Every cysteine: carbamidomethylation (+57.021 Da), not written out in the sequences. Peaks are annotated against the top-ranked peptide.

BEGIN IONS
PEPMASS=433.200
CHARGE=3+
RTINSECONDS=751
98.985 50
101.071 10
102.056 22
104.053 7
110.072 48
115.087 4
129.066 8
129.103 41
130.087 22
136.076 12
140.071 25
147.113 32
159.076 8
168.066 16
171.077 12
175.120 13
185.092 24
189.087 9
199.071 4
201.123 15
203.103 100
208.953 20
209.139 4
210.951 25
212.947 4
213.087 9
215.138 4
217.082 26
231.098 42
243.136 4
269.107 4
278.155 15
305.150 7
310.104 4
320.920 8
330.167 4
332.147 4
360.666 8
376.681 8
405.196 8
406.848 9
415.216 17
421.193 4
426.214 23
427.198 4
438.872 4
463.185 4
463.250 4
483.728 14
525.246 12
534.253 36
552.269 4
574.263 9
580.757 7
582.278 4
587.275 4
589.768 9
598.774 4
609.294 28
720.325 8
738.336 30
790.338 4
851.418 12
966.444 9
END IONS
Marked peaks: 147.113 -> y1 +K | 278.155 -> y2 +M | 415.216 -> y3 +H | 552.269 -> y4 +H | 609.294 -> y5 +G | 305.150 -> y5++ | 738.336 -> y6 +E | 851.418 -> y7 +L | 426.214 -> y7++ | 966.444 -> y8 +D | 483.728 -> y8++ | 534.253 -> y9++ +T | 598.774 -> y10++ +E | 231.098 -> b2 +TE | 332.147 -> b3 +T | 129.103 -> y1-H2O | 130.087 -> y1-NH3 | 720.325 -> y6-H2O | 360.666 -> y6-H2O++ | 525.246 -> y9-H2O++ | 589.768 -> y10-H2O++ | 213.087 -> b2-H2O | 203.103 -> a2 | 427.198 -> precursor-H2O+++ | 189.087 -> internal-TD-CO | 199.071 -> internal-TD-H2O | 215.138 -> internal-LE-CO | 217.082 -> internal-TD | 243.136 -> internal-LE | 269.107 -> internal-HM | 330.167 -> internal-TDL | 463.185 -> internal-GHHM | 102.056 -> immonium E | 104.053 -> immonium M | 110.072 -> immonium H
Sequences that fit:
#1 TETDLEGHHMK (99%)
Mods: none | Backbone bonds with an ion: 10 of 10 | Neutral mass: 1296.578 Da | Order not shown by the fragments: none

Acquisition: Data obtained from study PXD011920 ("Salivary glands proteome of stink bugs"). Experimental condition: material: salivary glands (mature females); extract: soluble protein, trypsin digest. Proteins were subjected to digestion with trypsin. Instrument of acquisition: Q Exactive Plus.